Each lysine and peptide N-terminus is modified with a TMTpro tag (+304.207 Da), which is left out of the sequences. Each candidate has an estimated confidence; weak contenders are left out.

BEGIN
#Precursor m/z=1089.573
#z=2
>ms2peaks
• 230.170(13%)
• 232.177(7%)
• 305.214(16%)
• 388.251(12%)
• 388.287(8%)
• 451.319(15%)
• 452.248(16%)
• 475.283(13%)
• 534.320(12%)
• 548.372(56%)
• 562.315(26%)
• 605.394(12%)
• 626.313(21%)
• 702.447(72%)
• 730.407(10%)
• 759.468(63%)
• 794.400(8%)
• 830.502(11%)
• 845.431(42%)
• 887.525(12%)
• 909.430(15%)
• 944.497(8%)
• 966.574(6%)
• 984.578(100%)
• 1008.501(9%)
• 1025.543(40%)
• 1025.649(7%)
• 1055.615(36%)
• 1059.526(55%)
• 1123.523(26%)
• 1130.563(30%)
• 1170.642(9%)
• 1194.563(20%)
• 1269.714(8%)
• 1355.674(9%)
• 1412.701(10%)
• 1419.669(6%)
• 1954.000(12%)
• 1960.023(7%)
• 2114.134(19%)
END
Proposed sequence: M(+15.99)SSPADVDAPGAGPGPK
ID confidence: confident
PTMs: oxidation on M1
Monoisotopic mass: 2177.1284 Da
Bond coverage: 14 of 16
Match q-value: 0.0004
Source protein: Guanine nucleotide exchange factor VAV2 (Vav2, Q60992)
Position in protein: 564-580
Taxon: Mus musculus
Observed mass: 2177.131 Da
Fragment assignments:
305.214	tag ion
451.319	y1
452.248	b1
475.283	b2-CH4SO
548.372	y2
562.315	b3-CH4SO
605.394	y3
626.313	b3
702.447	y4
730.407	b5-CH4SO
759.468	y5
794.400	b5
830.502	y6
845.431	b6-CH4SO
887.525	y7
909.430	b6
944.497	b7-CH4SO
984.578	y8
1008.501	b7
1055.615	y9
1059.526	b8-CH4SO
1123.523	b8
1130.563	b9-CH4SO
1170.642	y10
1194.563	b9
1269.714	y11
1355.674	b12-CH4SO
1412.701	b13-CH4SO
1419.669	b12

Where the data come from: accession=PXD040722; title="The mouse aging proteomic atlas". Taxon: Mus musculus. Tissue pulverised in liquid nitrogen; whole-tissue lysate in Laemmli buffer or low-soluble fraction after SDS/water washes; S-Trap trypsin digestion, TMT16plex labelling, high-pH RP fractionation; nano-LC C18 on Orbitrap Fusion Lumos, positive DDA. Recorded for this sample: strain: C57BL/6J; genotype: wild type; mixed in run: ages 6, 15, 24 and 30 months. Digested with trypsin. Recorded on Orbitrap Fusion Lumos.